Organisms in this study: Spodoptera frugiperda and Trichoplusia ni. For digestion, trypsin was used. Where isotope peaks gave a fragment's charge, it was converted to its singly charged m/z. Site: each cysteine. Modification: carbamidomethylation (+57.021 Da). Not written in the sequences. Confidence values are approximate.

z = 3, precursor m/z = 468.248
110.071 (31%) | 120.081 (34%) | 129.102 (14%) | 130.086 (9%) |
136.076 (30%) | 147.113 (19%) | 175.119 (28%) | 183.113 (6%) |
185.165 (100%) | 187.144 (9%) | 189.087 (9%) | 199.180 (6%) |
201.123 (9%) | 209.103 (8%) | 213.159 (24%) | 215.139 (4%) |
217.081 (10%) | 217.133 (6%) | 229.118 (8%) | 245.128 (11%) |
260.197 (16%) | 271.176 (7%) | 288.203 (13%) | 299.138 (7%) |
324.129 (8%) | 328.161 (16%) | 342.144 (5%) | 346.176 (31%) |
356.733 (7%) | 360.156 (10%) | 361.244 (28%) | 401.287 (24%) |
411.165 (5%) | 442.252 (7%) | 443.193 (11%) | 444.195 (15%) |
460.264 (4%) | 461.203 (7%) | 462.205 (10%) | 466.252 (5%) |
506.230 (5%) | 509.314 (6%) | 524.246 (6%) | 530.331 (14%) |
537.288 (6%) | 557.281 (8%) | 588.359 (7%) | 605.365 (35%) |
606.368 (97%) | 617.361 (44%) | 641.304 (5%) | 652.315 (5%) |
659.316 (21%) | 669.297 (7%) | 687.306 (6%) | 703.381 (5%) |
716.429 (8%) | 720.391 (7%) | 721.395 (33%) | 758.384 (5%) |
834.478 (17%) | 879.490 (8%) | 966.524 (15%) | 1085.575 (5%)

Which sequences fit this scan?
LDAHSYVSELIR, probability 0.99

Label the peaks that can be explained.
175.119: y1; 288.203: y2; 401.287: y3; 530.331: y4; 617.361: y5; 716.429: y6; 879.490: y7; 966.524: y8; 229.118: b2; 524.246: b5; 687.306: b6; 271.176: y2-17; 1085.575: y9-18; 506.230: b5-18; 669.297: b6-18; 201.123: a2; 659.316: a6; 324.129: internal-DAH; 411.165: internal-DAHS; 110.071: imm(H); 136.076: imm(Y)